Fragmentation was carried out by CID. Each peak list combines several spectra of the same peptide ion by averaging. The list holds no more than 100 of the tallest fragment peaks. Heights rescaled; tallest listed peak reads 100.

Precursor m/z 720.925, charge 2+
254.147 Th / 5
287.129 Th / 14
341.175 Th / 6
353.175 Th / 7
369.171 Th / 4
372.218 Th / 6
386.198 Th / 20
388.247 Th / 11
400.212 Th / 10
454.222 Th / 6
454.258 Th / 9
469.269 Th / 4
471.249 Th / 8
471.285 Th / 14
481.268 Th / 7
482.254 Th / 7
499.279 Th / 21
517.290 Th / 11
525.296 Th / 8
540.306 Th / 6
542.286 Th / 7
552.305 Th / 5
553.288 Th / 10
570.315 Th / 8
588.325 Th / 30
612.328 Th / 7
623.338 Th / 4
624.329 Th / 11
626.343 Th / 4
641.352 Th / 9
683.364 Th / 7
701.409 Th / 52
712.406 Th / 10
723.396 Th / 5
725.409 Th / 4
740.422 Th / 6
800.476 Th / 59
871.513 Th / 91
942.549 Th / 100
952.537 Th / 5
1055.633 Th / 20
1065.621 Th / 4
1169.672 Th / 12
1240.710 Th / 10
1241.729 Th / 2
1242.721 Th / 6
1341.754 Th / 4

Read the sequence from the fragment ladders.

With m/z 720.925 and charge 2+, the precursor has a neutral mass of 1439.835 Da.

Take water plus a proton (19.018) as the start and read the y series from the C-terminus:
y(n) 388.247: +369.229 = an open gap
y(n) 517.290: +129.043 = E
y(n) 588.325: +71.035 = A
y(n) 701.409: +113.084 = L/I
y(n) 800.476: +99.067 = V
y(n) 871.513: +71.037 = A
y(n) 942.549: +71.036 = A
y(n) 1055.633: +113.084 = L/I
y(n) 1169.672: +114.039 = N
y(n) 1240.710: +71.038 = A
y(n) 1341.754: +101.044 = T
Final y -> MH+: 99.09 = V

We read the b series from the N-terminus, starting from a proton (1.007):
b(n) 386.198: +385.191 = an open gap
b(n) 499.279: +113.081 = L/I
b(n) 570.315: +71.036 = A
b(n) 641.352: +71.037 = A
b(n) 740.422: +99.070 = V

Combined: VTANLAAVLAE<gap 369.229>. These steps give only the mass of each gap. I and L are not distinguished.

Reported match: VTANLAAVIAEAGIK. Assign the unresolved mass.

Gap 369.229 -> AGIK (369.238)
Its calculated mass is 1439.835 Da, and the precursor gives 1439.835.

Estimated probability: 99%
Fragment annotation: 388.247 [y4]; 517.290 [y5]; 588.325 [y6]; 701.409 [y7]; 800.476 [y8]; 871.513 [y9]; 942.549 [y10]; 1055.633 [y11]; 1169.672 [y12]; 1240.710 [y13]; 1341.754 [y14]; 386.198 [b4]; 499.279 [b5]; 570.315 [b6]; 641.352 [b7]; 740.422 [b8]; 254.147 [b3-H2O]; 369.171 [b4-NH3]; 481.268 [b5-H2O]; 482.254 [b5-NH3]; 552.305 [b6-H2O]; 553.288 [b6-NH3]; 623.338 [b7-H2O]; 624.329 [b7-NH3]; 723.396 [b8-NH3]; 471.285 [a5]; 712.406 [prec-NH3(2+)]; 287.129 [internal TAN]; 400.212 [internal TANL]; 1241.729 [y13+i]